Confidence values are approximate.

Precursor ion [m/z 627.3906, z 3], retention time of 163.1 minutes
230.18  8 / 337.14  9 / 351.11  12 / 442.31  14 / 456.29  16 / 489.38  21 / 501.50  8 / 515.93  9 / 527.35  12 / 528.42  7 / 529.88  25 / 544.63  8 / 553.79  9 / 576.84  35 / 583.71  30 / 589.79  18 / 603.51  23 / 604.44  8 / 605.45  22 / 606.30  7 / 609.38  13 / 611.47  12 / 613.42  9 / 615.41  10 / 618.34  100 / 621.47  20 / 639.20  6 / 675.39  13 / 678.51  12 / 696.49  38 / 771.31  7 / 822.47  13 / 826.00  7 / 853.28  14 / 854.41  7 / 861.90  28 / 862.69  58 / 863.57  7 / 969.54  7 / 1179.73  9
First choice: [TMT6plex]-NK[TMT6plex]PLFFADK[TMT6plex]L (confidence 0.99)
Modified residues: a TMT 6/10/11-plex tag on the N-terminus, a TMT 6/10/11-plex tag on K2 and a TMT 6/10/11-plex tag on K9
Chemical formula: C82[13C]12H149N16[15N]3O20
Precursor mass error: -2.1 ppm
Share of listed intensity explained: 34%
Bond coverage: 7 of 9
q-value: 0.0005
Observed mass: 1879.150 Da
Cleavage: one end was not made by the enzyme
Residues the ladder does not order: N1-K2, P3-L4
Peak labels:
696.49  b(8)^2
583.71  b(9)^3
529.88  b(5)^2
603.51  b(6)^2
489.38  y(2)
621.47  parent-18^3
456.29  b(4)^2
675.39  y(4)
822.47  y(5)
351.11  b(2)^2
1179.73  y(8)
969.54  y(6)
639.20  b(7)^2

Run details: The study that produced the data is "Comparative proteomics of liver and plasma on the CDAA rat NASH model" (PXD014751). The sample was prepared from Rattus norvegicus. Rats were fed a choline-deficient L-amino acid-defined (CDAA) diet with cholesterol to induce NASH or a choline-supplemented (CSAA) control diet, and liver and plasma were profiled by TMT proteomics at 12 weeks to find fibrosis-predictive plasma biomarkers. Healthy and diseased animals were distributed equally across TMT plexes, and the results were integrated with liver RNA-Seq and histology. Experimental condition: strain: Han Wistar (RjHan:WI); time: 12 weeks on diet; diet: CDAA and CSAA animals mixed in one TMT plex. Digestion enzyme: trypsin. These are CID spectra acquired on Orbitrap Fusion Lumos. Expect fragment mass errors of up to 0.5 m/z.